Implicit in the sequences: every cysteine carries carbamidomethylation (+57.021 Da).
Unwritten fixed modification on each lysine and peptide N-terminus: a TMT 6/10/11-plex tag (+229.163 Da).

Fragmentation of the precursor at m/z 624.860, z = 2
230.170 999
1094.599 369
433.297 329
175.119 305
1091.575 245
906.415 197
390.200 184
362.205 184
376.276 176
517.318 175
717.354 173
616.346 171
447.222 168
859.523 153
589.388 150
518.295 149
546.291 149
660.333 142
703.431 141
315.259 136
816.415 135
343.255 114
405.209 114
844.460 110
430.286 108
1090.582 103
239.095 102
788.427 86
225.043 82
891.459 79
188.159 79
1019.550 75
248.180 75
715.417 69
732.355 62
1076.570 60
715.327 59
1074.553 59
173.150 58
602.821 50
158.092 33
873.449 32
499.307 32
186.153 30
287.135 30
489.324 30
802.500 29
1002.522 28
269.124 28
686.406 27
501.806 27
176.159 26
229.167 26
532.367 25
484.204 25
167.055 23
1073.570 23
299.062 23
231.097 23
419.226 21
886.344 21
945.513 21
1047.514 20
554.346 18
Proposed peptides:
  CGVNGVGK - 0.99
Chemical formula: C47[13C]8H95N13[15N]2O15S
Intensity explained: 49%
Cleavages seen: 7 of 7
From protein: Signal recognition particle receptor subunit alpha (SRPRA, P08240)
Protein's organism: Homo sapiens
Measured neutral mass: 1247.705 Da
Termini: one end was not made by the enzyme
Peak assignments: 376.276 is y1 +K; 433.297 is y2 +G; 532.367 is y3 +V; 589.388 is y4 +G; 703.431 is y5 +N; 802.500 is y6 +V; 859.523 is y7 +G; 390.200 is b1 +C; 447.222 is b2 +G; 546.291 is b3 +V; 660.333 is b4 +N; 717.354 is b5 +G; 873.449 is b7 +VG; 686.406 is y5-17; 362.205 is a1; 419.226 is a2; 518.295 is a3; 616.346 is parent-17^2+; 230.170 is cleaved tag

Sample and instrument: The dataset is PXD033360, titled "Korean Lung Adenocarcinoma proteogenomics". Sample source (organism): Homo sapiens. Conditions of this sample: material: lung tissue; clinical group: never-smoker lung adenocarcinoma without EGFR or ALK alteration; extract: tryptic peptides, high-pH reversed-phase fraction, global proteome; fraction: 3. enzyme=trypsin. Spectra were recorded on Q Exactive using HCD fragmentation.